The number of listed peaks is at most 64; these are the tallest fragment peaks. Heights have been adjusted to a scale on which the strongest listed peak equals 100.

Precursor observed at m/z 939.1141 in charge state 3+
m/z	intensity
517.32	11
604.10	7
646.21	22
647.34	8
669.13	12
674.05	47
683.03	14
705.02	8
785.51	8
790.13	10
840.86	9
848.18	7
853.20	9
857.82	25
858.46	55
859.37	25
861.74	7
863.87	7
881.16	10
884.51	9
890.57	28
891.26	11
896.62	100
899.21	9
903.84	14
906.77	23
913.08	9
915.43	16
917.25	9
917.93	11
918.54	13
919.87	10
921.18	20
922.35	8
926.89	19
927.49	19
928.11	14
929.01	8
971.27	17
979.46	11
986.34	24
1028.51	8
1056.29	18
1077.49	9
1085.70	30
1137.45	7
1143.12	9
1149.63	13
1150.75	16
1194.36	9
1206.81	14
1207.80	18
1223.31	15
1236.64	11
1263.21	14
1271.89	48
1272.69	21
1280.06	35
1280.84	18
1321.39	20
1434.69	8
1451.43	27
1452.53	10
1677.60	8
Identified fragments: 517.32 y4 | 646.21 y5 | 858.46 y7 | 986.34 y8 | 1149.63 y9 | 1236.64 y10 | 683.03 y11++ | 926.89 y15++ | 1056.29 y17++ | 1137.45 y18++ | 1194.36 y19++ | 1223.31 y20++ | 1280.06 y21++ | 896.62 y22+++ | 1077.49 b9 | 669.13 b11++ | 1451.43 b12 | 790.13 b13++ | 915.43 b15++ | 979.46 b16++ | 1085.70 b18++ | 1206.81 b20++ | 1271.89 b21++ | 1321.39 b22++ | 881.16 b22+++ | 647.34 y5 isotope | 859.37 y7 isotope | 1452.53 b12 isotope
Rank 1: KKNGNYC[Carbamidomethyl]VLQMDQSYKPDENEVR 99%
Modifications: carbamidomethylation on C7; Calculated mass: 2814.3065 Da; Precursor error: +5.0 ppm; Backbone bonds with an ion: 19 of 22; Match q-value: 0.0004; Protein match: Bifunctional purine biosynthesis protein ATIC (ATIC, P31939); Residues: 357-379; Organism: Homo sapiens; Residues whose order the peaks leave open: C7-V8, Q10-M11, P17-D18

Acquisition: The specimen is from Homo sapiens. Sample details: material: cultured cells; health: colorectal cancer; mixed cell lines: SW480 (non-metastatic) and SW620 (metastatic). Peptides were produced with trypsin as the protease. The instrument used was LTQ Orbitrap Velos. Fragment masses are of low resolution, good to about 0.5 m/z.